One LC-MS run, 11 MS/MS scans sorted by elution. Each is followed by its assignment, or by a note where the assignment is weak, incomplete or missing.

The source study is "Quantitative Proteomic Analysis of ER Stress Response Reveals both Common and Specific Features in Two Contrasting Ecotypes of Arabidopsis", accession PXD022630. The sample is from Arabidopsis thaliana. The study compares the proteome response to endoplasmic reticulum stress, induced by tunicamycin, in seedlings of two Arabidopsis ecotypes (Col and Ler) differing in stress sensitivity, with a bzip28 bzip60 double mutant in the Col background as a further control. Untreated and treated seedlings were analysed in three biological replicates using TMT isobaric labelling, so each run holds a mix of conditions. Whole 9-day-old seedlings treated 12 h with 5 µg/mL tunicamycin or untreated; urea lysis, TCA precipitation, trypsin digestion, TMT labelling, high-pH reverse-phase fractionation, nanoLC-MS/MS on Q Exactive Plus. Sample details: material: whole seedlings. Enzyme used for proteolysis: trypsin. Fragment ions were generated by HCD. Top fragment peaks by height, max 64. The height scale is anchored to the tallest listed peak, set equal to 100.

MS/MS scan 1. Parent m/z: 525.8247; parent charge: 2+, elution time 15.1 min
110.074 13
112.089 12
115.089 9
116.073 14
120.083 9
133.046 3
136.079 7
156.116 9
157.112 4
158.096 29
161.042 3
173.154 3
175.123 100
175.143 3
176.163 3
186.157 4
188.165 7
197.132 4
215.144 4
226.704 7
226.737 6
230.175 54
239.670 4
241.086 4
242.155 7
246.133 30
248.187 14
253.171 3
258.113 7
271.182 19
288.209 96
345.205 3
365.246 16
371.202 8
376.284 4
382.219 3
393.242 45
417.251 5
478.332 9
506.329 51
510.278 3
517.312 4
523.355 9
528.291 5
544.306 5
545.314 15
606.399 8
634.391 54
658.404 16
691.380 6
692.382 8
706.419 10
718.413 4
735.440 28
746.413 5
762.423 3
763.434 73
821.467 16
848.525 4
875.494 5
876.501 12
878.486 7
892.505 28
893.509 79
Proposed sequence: (+229.16)-YIEAGLR, probability 0.80
Peak assignments: 112.089 (R-NH3 immonium); 136.079 (Y immonium); 157.112 (y1-H2O); 158.096 (y1-NH3); 175.123 (y1); 230.175 (whole tag); 242.155 (AGL internal); 258.113 (EAG internal); 271.182 (y2-NH3); 288.209 (y2); 365.246 (a1); 371.202 (IEAG internal); 393.242 (b1); 478.332 (a2); 506.329 (b2); 517.312 (parent-NH3²⁺); 528.291 (y5-NH3); 545.314 (y5); 658.404 (y6); 706.419 (b4); 735.440 (a5); 763.434 (b5)

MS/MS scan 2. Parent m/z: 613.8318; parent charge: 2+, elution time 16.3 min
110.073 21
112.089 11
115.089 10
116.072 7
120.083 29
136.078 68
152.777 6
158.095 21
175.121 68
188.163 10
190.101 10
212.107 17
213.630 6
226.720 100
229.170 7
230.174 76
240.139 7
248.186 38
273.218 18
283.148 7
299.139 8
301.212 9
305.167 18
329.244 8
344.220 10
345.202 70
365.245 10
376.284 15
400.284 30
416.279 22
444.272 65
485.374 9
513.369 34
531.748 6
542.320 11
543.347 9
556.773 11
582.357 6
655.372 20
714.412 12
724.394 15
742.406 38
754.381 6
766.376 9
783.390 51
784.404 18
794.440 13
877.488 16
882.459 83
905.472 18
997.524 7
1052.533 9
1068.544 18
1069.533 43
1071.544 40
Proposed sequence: (+229.16)-DVPNSYFR, probability 0.95
Modifications: a TMT 6/10/11-plex tag on the N-terminus
Calculated monoisotopic mass: 1225.6294 Da
Precursor mass error: +16.0 ppm
Bonds covered: 6 of 7
Peak assignments: 112.089 (R-NH3 immonium); 120.083 (F immonium); 136.078 (Y immonium); 158.095 (y1-NH3); 175.121 (y1); 212.107 (PN internal); 230.174 (whole tag); 299.139 (PNS internal); 305.167 (y2-NH3); 345.202 (b1); 416.279 (a2); 444.272 (b2); 655.372 (b4); 714.412 (a5); 724.394 (b5-H2O); 742.406 (b5); 783.390 (y6); 784.404 (y6 iso1); 882.459 (y7); 905.472 (b6); 1052.533 (b7)

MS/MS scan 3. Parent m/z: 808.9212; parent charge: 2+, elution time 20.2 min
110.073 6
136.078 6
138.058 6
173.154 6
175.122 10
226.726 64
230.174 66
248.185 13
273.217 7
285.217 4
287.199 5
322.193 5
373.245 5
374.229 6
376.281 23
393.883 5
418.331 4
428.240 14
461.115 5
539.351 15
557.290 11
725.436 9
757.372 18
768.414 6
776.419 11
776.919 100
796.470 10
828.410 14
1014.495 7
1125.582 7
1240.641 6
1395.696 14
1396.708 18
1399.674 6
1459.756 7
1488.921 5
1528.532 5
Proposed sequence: (+229.16)-M(+15.99)DEAEAWYK(+229.16), probability 0.90
Modifications: a TMT 6/10/11-plex tag on the N-terminus, oxidation on M1 and a TMT 6/10/11-plex tag on K9
Calculated monoisotopic mass: 1615.7958 Da
Precursor mass error: +19.8 ppm
Bonds covered: 6 of 8
Peak assignments: 136.078 (Y immonium); 230.174 (whole tag); 376.281 (y1); 428.240 (b2-CH4SO); 539.351 (y2); 557.290 (b3-CH4SO); 725.436 (y3); 757.372 (b5-CH4SO); 776.919 (parent-CH4SO²⁺); 796.470 (y4); 828.410 (b6-CH4SO); 1014.495 (b7-CH4SO); 1125.582 (y7); 1240.641 (y8)

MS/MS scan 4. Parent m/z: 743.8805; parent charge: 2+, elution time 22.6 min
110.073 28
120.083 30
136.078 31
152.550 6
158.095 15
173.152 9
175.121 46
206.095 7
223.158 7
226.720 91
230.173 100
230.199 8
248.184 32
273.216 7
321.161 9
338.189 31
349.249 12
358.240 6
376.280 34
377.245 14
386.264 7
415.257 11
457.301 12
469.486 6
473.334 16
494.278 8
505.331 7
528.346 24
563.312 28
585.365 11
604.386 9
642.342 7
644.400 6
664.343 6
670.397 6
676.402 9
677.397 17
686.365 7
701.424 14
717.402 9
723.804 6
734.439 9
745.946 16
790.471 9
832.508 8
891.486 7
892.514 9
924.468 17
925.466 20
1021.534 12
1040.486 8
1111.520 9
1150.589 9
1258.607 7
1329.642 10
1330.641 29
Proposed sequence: (+229.16)-FADLTNEEYR, probability 0.95
Modifications: a TMT 6/10/11-plex tag on the N-terminus
Calculated monoisotopic mass: 1485.7303 Da
Precursor mass error: +10.9 ppm
Bonds covered: 6 of 9
Peak assignments: 120.083 (F immonium); 136.078 (Y immonium); 158.095 (y1-NH3); 175.121 (y1); 230.173 (whole tag); 321.161 (y2-NH3); 338.189 (y2); 349.249 (a1); 377.245 (b1); 563.312 (b3); 676.402 (b4); 891.486 (b6); 924.468 (y7)

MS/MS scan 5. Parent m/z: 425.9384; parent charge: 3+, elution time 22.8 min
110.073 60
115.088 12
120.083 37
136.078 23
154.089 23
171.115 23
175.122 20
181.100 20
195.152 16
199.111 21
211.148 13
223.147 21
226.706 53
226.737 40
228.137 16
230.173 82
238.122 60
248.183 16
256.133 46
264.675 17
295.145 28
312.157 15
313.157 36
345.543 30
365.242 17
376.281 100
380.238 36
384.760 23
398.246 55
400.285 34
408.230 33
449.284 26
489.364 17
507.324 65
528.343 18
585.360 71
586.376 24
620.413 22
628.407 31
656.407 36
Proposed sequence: (+229.16)-GIQGALMK(+229.16), probability 0.95
Modifications: a TMT 6/10/11-plex tag on the N-terminus and a TMT 6/10/11-plex tag on K8
Calculated monoisotopic mass: 1274.7786 Da
Precursor mass error: +11.5 ppm
Bonds covered: 6 of 7
Peak assignments: 230.173 (whole tag); 376.281 (y1); 400.285 (b2); 507.324 (y2); 528.343 (b3); 585.360 (b4); 620.413 (y3); 628.407 (a5); 656.407 (b5)

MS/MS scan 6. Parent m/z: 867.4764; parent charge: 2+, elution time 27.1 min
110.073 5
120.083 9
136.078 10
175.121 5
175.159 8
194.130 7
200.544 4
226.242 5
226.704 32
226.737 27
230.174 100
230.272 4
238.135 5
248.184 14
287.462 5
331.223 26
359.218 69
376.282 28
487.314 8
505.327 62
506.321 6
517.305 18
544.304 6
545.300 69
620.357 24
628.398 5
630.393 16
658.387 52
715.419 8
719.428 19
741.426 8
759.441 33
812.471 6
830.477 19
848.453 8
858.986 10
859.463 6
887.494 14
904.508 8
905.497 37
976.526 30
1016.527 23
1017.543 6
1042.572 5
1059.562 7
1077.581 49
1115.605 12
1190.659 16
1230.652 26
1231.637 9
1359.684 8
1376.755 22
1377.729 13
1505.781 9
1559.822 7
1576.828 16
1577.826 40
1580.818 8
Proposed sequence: (+229.16)-EWITAGEVDQK(+229.16), probability 0.90
Modifications: a TMT 6/10/11-plex tag on the N-terminus and a TMT 6/10/11-plex tag on K11
Calculated monoisotopic mass: 1732.9401 Da
Precursor mass error: -1.1 ppm
Bonds covered: 10 of 10
Peak assignments: 230.174 (whole tag); 331.223 (a1); 359.218 (b1); 376.282 (y1); 487.314 (y2-NH3); 517.305 (a2); 545.300 (b2); 630.393 (a3); 658.387 (b3); 741.426 (b4-H2O); 759.441 (b4); 812.471 (b5-H2O); 830.477 (b5); 858.986 (parent-NH3²⁺); 887.494 (b6); 904.508 (y6); 1016.527 (b7); 1017.543 (b7 iso1); 1059.562 (y8-NH3); 1115.605 (b8); 1230.652 (b9); 1231.637 (b9 iso1)

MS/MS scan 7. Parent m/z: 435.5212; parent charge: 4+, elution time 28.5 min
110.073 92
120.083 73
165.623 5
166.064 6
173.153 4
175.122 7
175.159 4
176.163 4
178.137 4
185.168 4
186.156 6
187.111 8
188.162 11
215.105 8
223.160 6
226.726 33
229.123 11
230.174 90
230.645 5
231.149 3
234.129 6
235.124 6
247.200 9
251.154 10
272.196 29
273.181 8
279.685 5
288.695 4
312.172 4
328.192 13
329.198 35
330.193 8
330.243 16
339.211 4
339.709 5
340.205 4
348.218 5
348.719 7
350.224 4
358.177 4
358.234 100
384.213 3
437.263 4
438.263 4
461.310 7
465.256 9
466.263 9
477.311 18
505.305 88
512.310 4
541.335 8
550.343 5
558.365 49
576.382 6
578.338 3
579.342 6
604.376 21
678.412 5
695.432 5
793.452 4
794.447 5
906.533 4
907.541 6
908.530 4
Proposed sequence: not identified

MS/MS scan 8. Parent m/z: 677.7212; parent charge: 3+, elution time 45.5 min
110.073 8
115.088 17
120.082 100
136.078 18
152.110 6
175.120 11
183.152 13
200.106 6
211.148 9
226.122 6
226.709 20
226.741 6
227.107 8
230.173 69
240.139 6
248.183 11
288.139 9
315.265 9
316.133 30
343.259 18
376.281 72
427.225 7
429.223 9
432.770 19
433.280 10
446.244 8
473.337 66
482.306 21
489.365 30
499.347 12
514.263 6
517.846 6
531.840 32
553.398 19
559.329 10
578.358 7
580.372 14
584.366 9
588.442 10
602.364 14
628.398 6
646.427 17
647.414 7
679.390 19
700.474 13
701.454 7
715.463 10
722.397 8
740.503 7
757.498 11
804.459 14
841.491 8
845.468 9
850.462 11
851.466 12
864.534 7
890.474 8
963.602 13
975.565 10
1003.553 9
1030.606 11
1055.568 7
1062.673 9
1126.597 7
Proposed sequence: (+229.16)-LSYEQFGAFLGNVK(+229.16), probability 0.85
Modifications: a TMT 6/10/11-plex tag on the N-terminus and a TMT 6/10/11-plex tag on K14
Calculated monoisotopic mass: 2030.1243 Da
Precursor mass error: +8.6 ppm
Bonds covered: 4 of 13
Peak assignments: 120.082 (F immonium); 136.078 (Y immonium); 230.173 (whole tag); 315.265 (a1); 343.259 (b1); 376.281 (y1); 628.398 (y4-H2O); 722.397 (b4); 850.462 (b5)

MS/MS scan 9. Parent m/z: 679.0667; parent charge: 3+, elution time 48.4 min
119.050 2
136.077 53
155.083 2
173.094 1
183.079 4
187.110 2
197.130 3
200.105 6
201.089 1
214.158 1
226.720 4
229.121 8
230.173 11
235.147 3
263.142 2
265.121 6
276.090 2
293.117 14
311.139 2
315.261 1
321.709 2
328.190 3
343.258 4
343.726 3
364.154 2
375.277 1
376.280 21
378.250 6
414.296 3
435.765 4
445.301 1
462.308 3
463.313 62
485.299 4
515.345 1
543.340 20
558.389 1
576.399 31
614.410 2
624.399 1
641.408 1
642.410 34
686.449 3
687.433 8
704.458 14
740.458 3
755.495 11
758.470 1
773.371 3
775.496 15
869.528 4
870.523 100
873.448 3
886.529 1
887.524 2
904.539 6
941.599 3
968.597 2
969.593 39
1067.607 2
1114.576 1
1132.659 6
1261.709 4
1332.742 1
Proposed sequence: (+229.16)-LEALVDVDLQGNYK(+229.16), probability 0.65; else (+229.16)-LEAVLDVDLQGNYK(+229.16), probability 0.15
Peak assignments, assuming the first: 136.077 (Y immonium); 173.094 (EA-CO internal); 183.079 (EA-H2O internal); 201.089 (EA internal); 229.121 (DL internal); 230.173 (whole tag); 315.261 (a1); 328.190 (LVD internal); 343.258 (b1); 376.280 (y1); 515.345 (a3); 543.340 (b3); 755.495 (b5); 870.523 (b6); 941.599 (a7); 969.593 (b7)

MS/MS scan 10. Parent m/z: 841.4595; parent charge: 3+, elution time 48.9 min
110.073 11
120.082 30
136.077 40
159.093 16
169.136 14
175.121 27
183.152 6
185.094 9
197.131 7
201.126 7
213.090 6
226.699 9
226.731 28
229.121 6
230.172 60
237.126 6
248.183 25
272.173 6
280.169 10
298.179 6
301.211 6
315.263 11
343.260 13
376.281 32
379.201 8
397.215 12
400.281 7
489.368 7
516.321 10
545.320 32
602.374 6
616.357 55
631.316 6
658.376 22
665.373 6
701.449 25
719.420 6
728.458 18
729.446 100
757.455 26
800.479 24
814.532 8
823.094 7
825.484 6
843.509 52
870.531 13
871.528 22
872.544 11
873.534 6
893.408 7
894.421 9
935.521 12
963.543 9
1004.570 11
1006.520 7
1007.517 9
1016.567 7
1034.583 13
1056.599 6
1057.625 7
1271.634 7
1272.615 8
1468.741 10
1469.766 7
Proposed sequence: (+229.16)-AVGGSGVLVSPVTYIFDEETPR, probability 0.95
Modifications: a TMT 6/10/11-plex tag on the N-terminus
Calculated monoisotopic mass: 2521.3267 Da
Precursor mass error: +11.9 ppm
Bonds covered: 10 of 21
Peak assignments: 120.082 (F immonium); 136.077 (Y immonium); 175.121 (y1); 230.172 (whole tag); 272.173 (y2); 280.169 (PVT-H2O internal); 298.179 (PVT internal); 301.211 (b1); 400.281 (b2); 631.316 (y5); 658.376 (b6); 729.446 (a7); 757.455 (b7); 870.531 (b8); 893.408 (y7); 1006.520 (y8); 1007.517 (y8 iso1)

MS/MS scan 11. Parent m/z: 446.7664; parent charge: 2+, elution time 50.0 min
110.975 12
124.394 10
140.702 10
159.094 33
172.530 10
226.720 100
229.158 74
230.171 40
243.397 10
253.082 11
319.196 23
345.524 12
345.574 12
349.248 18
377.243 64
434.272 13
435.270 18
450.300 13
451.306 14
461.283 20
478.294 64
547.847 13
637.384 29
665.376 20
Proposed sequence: (+229.16)-FGLGGGR, probability 0.55
Peak assignments: 230.171 (whole tag); 349.248 (a1); 377.243 (b1); 434.272 (b2)